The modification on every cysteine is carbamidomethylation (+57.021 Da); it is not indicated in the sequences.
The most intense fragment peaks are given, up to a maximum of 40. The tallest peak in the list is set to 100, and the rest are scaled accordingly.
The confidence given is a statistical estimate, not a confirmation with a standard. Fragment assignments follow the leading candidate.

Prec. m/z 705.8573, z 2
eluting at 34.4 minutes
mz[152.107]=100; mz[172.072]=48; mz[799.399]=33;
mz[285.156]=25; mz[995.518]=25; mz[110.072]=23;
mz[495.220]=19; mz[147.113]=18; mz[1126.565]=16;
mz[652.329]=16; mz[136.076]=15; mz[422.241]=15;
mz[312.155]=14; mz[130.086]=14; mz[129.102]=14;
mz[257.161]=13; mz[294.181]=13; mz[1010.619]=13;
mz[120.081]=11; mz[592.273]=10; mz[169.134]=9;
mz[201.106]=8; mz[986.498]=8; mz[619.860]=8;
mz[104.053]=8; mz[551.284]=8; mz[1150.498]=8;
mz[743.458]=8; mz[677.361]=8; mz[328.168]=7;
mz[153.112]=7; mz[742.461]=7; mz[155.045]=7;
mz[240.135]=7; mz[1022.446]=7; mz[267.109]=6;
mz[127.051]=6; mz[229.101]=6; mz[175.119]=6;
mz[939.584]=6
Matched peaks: Imm-M at 104.053; Imm-F at 120.081; y1-H2O at 129.102; y1-NH3 at 130.086; y1 at 147.113; b2-NH3 at 155.045; b2 at 172.072; a3 at 257.161; b3 at 285.156; y2 at 294.181; internal-MK(+68.03) at 328.168; y4 at 422.241; y5 at 551.284; y6 at 652.329; y7 at 799.399; y8 at 995.518; y9 at 1126.565
Hits:
  GNIMK(+68.03)FTEGAFK [near certain]
Modified residues: crotonylation on K5; Elemental formula: C65H99N15O18S; Monoisotopic mass: 1409.7013 Da; Explained intensity: 48%; Backbone bonds with an ion: 9 of 11; Source protein: Isocitrate dehydrogenase [NADP] (icd, P08200); Taxon: Escherichia coli; Stretches of unproven order: G1-N2, G9-A10

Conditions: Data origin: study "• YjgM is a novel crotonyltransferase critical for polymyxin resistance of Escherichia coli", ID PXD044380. Sample source (organism): Escherichia coli. Whole-cell protein digested with trypsin; crotonyl-lysine peptides enriched with anti-crotonyl resin; nanoLC on a 15 cm C18 column with a 40 min gradient; NSI Q Exactive Plus MS/MS. Sample conditions: material: whole-cell protein; genotype: wild type; extract: crotonyl-lysine peptide enrichment. The protease here was trypsin. Fragmentation was done with HCD.